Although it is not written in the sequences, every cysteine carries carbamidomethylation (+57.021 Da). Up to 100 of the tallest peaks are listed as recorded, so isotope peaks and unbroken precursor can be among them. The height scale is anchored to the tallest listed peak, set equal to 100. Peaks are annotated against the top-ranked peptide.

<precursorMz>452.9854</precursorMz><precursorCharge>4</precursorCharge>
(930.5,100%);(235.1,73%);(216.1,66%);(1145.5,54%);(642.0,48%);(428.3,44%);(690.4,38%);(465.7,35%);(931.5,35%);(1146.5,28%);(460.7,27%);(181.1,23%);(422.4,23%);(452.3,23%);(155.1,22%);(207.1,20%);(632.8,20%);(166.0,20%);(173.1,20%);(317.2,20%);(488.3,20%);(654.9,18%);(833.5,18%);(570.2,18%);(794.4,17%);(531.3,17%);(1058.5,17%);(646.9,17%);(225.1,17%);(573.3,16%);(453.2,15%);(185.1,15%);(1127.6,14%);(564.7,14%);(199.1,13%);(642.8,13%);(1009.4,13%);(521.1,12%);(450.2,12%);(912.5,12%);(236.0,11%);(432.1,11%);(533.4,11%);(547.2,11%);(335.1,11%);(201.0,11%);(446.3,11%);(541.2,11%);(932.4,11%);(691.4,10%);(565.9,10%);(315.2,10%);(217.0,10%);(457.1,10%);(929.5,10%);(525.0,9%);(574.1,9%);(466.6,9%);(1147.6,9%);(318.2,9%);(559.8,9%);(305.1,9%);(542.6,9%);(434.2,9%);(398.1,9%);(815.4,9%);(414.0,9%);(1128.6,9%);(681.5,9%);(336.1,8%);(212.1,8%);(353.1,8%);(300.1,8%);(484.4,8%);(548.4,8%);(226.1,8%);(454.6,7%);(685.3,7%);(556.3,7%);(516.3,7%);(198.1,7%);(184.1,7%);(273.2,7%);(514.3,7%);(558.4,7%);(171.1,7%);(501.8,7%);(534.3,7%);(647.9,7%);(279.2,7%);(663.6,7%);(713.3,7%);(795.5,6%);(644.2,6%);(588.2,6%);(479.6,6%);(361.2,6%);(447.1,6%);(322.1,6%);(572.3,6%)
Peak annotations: y1 = 155.1 | y2 = 315.2 | y5 = 570.2 | y7 = 833.5 | y8 = 930.5 | y8^2 = 465.7 | y9 = 1058.5 | y10 = 1145.5 | y10^2 = 573.3 | y11^2 = 642.0 | y11^3 = 428.3 | y12^2 = 690.4 | b2 = 201.0 | y3-18 = 398.1 | y7-18 = 815.4 | a2 = 173.1 | y8 iso1 = 931.5 | y10 iso1 = 1146.5
Proposed peptides: {"LSQTPHSQPPR[Label:13C(6)15N(4)]PGTCK[Label:13C(6)15N(2)]": "99%"}
Modified residues: a heavy SILAC label on R11 and a heavy SILAC label on K16; Mass error: +0.4 ppm; Bond coverage: 10 of 15; Source protein: Death domain-associated protein 6 (DAXX, Q9UER7); Location: 706-721; Observed mass: 1807.912 Da; Residues the ladder does not order: L1-S2, Q3-T4, P10-R11, P12-T14

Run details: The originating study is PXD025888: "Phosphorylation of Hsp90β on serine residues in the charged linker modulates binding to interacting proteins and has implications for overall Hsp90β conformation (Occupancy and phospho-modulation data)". Sample: Homo sapiens. The mass spectrometer was Orbitrap Fusion. Fragment masses are of low resolution, good to about 0.5 m/z.